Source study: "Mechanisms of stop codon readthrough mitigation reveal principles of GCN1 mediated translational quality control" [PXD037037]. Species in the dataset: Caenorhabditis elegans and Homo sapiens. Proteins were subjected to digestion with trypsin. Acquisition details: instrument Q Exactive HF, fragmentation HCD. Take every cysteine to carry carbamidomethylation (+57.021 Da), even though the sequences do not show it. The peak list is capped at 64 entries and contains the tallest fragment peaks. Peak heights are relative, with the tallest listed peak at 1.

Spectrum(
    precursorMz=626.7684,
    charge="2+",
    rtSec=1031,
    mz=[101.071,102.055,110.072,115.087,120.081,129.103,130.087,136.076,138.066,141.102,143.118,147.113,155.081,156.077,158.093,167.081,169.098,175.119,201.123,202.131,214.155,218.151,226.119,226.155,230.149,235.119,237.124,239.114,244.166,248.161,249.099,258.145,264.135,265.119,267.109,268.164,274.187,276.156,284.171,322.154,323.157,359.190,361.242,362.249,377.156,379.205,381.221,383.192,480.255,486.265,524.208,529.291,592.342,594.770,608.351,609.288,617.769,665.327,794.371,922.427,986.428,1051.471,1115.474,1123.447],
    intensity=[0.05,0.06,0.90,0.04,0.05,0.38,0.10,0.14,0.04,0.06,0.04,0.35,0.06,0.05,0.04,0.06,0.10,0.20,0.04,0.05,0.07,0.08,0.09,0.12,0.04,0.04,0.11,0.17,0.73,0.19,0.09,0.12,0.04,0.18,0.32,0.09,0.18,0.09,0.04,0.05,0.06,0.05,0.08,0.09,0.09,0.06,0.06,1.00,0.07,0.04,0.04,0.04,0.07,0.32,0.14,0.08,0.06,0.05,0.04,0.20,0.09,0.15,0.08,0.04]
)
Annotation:
175.119 → y1
274.187 → y2
986.428 → y7
1115.474 → y8
267.109 → b2
524.208 → b4
158.093 → y1-NH3
249.099 → b2-H2O
377.156 → b3-H2O
239.114 → a2
617.769 → prec-H2O^2
101.071 → immonium Q
102.055 → immonium E
110.072 → immonium H
136.076 → immonium Y
Likeliest peptide: HEQEYM(diox)EVR
ID confidence: fairly confident, 90%
Competing matches: n/a
Monoisotopic mass: 1251.5190 Da; Error: +2.6 ppm; Intensity explained: 29%; Bonds covered: 5 of 8; Measured neutral mass: 1251.522 Da; Residues whose order the peaks leave open: Q3-E4, Y5-E7